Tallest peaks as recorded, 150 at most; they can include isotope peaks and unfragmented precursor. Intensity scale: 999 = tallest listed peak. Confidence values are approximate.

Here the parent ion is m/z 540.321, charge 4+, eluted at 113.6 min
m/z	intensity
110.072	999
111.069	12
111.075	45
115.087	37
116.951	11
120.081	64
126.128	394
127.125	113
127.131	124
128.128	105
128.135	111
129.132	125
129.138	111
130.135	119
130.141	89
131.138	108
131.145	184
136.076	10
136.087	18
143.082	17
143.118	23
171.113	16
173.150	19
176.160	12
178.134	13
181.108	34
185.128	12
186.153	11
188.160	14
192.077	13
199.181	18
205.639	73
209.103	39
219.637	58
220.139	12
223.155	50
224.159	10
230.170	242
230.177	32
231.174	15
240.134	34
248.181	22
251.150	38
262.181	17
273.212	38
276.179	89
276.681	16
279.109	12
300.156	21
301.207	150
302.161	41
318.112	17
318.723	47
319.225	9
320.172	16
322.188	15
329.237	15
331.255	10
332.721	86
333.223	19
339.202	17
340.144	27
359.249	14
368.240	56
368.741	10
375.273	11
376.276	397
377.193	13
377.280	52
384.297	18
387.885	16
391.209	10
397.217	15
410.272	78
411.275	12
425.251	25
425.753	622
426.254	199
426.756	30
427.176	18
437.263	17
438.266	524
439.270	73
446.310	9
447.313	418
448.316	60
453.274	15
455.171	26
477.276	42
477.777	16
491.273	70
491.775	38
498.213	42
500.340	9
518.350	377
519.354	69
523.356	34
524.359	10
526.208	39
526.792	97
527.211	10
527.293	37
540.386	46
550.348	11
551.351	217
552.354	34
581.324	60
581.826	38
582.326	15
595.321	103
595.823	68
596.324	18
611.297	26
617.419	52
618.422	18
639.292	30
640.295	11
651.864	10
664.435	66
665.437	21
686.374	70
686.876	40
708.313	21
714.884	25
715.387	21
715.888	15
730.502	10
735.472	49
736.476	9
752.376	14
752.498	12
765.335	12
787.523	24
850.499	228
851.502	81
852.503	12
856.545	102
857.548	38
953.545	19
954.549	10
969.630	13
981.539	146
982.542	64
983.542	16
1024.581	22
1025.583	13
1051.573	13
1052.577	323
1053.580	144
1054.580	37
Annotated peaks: y1 +K(tmt) at 376.28; y2 +A at 447.31; y3 +A at 518.35; y4 +V at 617.42; y5 +L at 730.50; y6 +G at 787.52; y7 +S(-h2o) at 856.55; y8 +I at 969.63; b1 +(tmt)-A at 301.21; b2 +H at 438.27; b2++ at 219.64; b3 +L at 551.35; b3++ at 276.18; b4 +L at 664.44; b4++ at 332.72; b5 +A at 735.47; b5++ at 368.24; b6 +D at 850.50; b6++ at 425.75; b7 +M at 981.54; b7++ at 491.27; b8 +A at 1052.58; b8++ at 526.79; b9++ +H at 595.32; b9+++ at 397.22; b10++ +I at 651.86; b11++ +S(-h2o) at 686.37; b12++ +G at 714.88; y1-NH3 at 359.25; y3-H2O at 500.34; a1 at 273.21; a2 at 410.27; a3 at 523.36; a7 at 953.55; a8 at 1024.58; int AA-CO at 115.09; int AA at 143.08; int GL-CO at 143.12; int GL at 171.11; int AH-CO at 181.11; int LA at 185.13; int AH at 209.10; int HL-CO at 223.16; int IS(-h2o)G at 240.13; int HL at 251.15; int LAD at 300.16; int HIS(-h2o)-H2O at 302.16; int ADM at 318.11; int HIS(-h2o) at 320.17; int AHI at 322.19; int S(-h2o)GLV at 339.20; int MAH at 340.14; int HIS(-h2o)G at 377.19; int AHIS(-h2o) at 391.21; int DMAH at 455.17; immonium H at 110.07; tag ion at 230.17; reporter at 126.13; reporter at 127.13; reporter at 127.13; reporter at 128.13; reporter at 128.14; reporter at 129.13; reporter at 129.14; reporter at 130.14; reporter at 130.14; reporter at 131.14; reporter at 131.15; immonium H isotope at 111.08; b2++ isotope at 220.14; int HL-CO isotope at 224.16; tag ion isotope at 231.17; b3++ isotope at 276.68; b4++ isotope at 333.22; b5++ isotope at 368.74; y1 isotope at 377.28; a2 isotope at 411.28; b6++ isotope at 426.25; b6++ 2nd isotope at 426.76; b2 isotope at 439.27; y2 isotope at 448.32; b7++ isotope at 491.78; y3 isotope at 519.35; a3 isotope at 524.36; b8++ isotope at 527.29; b3 isotope at 552.35; b9++ isotope at 595.82; b9++ 2nd isotope at 596.32; y4 isotope at 618.42; b4 isotope at 665.44; b11++ isotope at 686.88; b12++ isotope at 715.39; b12++ 2nd isotope at 715.89; b5 isotope at 736.48; b6 isotope at 851.50; b6 2nd isotope at 852.50; y7 isotope at 857.55; a7 isotope at 954.55; b7 isotope at 982.54; b7 2nd isotope at 983.54; a8 isotope at 1025.58; b8 isotope at 1053.58; b8 2nd isotope at 1054.58
Likeliest peptide: (tmt)-AHLLADMAHIS(-h2o)GLVAAK(tmt)
Confidence in the match: 0.90
Mods: a TMT 6/10/11-plex tag on the N-terminus, dehydration on S11 and a TMT 6/10/11-plex tag on K17
Molecular formula: C92[13C]8H166N24[15N]2O24S
Monoisotopic mass: 2157.2498 Da
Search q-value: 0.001
Protein: Serine hydroxymethyltransferase, mitochondrial (SHMT2, P34897)
Position in protein: 246-262
Protein's organism: Homo sapiens
Neutral mass: 2157.255 Da
Order not fixed by the main ion series: none

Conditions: Taxonomy: Homo sapiens. The peptides result from digestion with trypsin. The instrument in this experiment was Q Exactive HF; ions were fragmented by HCD.